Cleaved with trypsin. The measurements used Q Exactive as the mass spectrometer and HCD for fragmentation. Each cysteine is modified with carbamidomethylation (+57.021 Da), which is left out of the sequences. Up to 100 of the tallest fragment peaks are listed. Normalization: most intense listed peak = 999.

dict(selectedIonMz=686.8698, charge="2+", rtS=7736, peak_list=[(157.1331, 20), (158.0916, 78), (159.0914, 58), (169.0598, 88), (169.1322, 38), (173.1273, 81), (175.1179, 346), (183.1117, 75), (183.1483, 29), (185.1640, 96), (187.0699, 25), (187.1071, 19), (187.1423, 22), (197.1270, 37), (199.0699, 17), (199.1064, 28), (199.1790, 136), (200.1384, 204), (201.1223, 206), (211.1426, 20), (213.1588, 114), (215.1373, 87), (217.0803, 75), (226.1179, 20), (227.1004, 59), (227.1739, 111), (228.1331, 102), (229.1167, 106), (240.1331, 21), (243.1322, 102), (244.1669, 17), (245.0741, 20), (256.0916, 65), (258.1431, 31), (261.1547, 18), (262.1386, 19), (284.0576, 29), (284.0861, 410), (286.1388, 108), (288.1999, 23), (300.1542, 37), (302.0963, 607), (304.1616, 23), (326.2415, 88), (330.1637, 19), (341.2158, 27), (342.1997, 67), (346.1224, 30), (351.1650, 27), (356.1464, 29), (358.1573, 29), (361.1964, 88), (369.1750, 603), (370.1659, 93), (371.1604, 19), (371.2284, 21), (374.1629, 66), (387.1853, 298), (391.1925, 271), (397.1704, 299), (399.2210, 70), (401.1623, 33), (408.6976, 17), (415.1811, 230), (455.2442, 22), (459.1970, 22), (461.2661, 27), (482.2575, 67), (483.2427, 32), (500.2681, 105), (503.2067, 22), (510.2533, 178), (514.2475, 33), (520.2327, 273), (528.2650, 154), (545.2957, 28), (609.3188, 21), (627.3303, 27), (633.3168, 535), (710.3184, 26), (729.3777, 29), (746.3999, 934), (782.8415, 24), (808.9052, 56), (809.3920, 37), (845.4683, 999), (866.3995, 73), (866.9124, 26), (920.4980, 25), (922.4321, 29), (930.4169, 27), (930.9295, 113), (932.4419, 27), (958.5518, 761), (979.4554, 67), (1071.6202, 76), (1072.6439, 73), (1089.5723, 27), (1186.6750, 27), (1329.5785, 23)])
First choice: EGDILVLLESER (50%); alternatively EGDILVLIESER (50%)
The I/L forms fit the peaks equally well.
Neutral mass: 1371.725 Da
Identified fragments (best match): [(845.4683, "y7"), (746.3999, "y6"), (958.5518, "y8"), (302.0963, "b3"), (633.3168, "y5"), (284.0861, "b3-H2O"), (175.1179, "y1"), (397.1704, "b4-H2O"), (387.1853, "a4"), (520.2327, "y4"), (391.1925, "y3"), (415.1811, "b4"), (201.1223, "internal DI-CO"), (510.2533, "b5-H2O"), (528.2650, "b5"), (199.1790, "internal IL-CO"), (213.1588, "internal LV"), (227.1739, "internal IL"), (286.1388, "internal GDI"), (229.1167, "internal DI"), (500.2681, "a5"), (243.1322, "internal LE"), (185.1640, "internal LV-CO"), (326.2415, "internal ILV"), (169.0598, "b2-H2O"), (215.1373, "internal LE-CO"), (158.0916, "y1-NH3"), (217.0803, "internal ES"), (399.2210, "internal GDIL"), (342.1997, "internal DIL"), (374.1629, "y3-NH3"), (346.1224, "internal ESE"), (729.3777, "y6-NH3"), (1186.6750, "y10"), (627.3303, "b6"), (187.0699, "b2"), (304.1616, "y2"), (503.2067, "y4-NH3"), (609.3188, "b6-H2O"), (330.1637, "internal LES"), (199.0699, "internal ES-H2O")]